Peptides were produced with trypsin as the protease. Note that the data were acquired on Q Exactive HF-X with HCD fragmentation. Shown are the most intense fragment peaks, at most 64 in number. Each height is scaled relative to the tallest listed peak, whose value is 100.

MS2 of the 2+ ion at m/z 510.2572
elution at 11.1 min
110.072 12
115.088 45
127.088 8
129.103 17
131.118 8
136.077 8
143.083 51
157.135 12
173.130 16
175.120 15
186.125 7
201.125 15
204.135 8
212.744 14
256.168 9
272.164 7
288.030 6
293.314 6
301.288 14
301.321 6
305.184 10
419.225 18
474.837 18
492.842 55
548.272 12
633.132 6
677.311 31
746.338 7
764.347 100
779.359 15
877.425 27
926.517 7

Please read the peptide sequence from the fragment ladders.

In neutral form, the 2+ precursor at m/z 510.2572 has a mass of 1018.500 Da.

y ladder (C-terminus first), start = water + proton (19.018):
y2 204.135: +185.117 = a mass that would fit G + K
y3 305.184: +101.049 = T
y4 419.225: +114.041 = N
y5 548.272: +129.047 = E
y6 677.311: +129.039 = E
y7 764.347: +87.036 = S
y8 877.425: +113.078 = L/I
From the final y ion to the whole peptide (MH+): 142.08 = a gap consistent with A + A

b series | from N-terminus | start H+ (1.007):
b2 143.083: +142.076 = a gap consistent with A + A
b3 256.168: +113.085 = L/I

The steps fix [142.076 Da]LSEENT[185.117 Da], where a mass stands for residues that they leave open. L stands for leucine or isoleucine, which have the same mass.

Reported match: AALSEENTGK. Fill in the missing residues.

142.076: AA, 142.074 by calculation
185.117: GK, 185.116 by calculation
Whole peptide: calculated 1018.493 Da, measured 1018.500.

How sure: near certain
Annotated peaks: [(115.088, "a2"), (129.103, "y1-H2O"), (143.083, "b2"), (173.130, "int. LS-CO"), (186.125, "y2-H2O"), (201.125, "int. LS"), (204.135, "y2"), (256.168, "b3"), (272.164, "int. ALS"), (305.184, "y3"), (419.225, "y4"), (548.272, "y5"), (677.311, "y6"), (746.338, "y7-H2O"), (764.347, "y7"), (877.425, "y8")]